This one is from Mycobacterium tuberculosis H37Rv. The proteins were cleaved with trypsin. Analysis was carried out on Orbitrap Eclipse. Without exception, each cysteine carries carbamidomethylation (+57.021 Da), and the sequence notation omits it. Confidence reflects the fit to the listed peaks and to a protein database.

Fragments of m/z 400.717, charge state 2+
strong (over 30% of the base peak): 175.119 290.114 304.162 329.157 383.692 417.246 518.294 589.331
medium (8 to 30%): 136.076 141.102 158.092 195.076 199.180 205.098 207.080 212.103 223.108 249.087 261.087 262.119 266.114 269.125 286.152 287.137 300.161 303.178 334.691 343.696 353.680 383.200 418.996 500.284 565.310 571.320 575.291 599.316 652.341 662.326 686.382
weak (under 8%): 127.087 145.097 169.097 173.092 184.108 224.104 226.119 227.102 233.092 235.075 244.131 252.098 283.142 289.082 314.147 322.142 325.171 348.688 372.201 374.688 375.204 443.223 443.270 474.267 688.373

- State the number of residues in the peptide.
  A total of 7 residues.

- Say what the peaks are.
  175.119 y1 +R, 304.162 y2 +E, 417.246 y3 +I, 518.294 y4 +T, 589.331 y5 +A, 686.382 y6 +P, 343.696 y6 2+, 212.103 b2 +NP, 283.142 b3 +A, 158.092 y1-NH3, 286.152 y2-H2O, 287.137 y2-NH3, 500.284 y4-H2O, 571.320 y5-H2O, 334.691 y6-H2O 2+, 195.076 b2-NH3, 266.114 b3-NH3, 184.108 a2, 141.102 internal PA-CO, 145.097 internal AT-CO, 169.097 internal PA, 173.092 internal AT

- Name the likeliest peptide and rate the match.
    NPATIER (99%)

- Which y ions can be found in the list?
  y1, y2, y3, y4, y5 and y6.

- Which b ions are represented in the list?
  b2 and b3.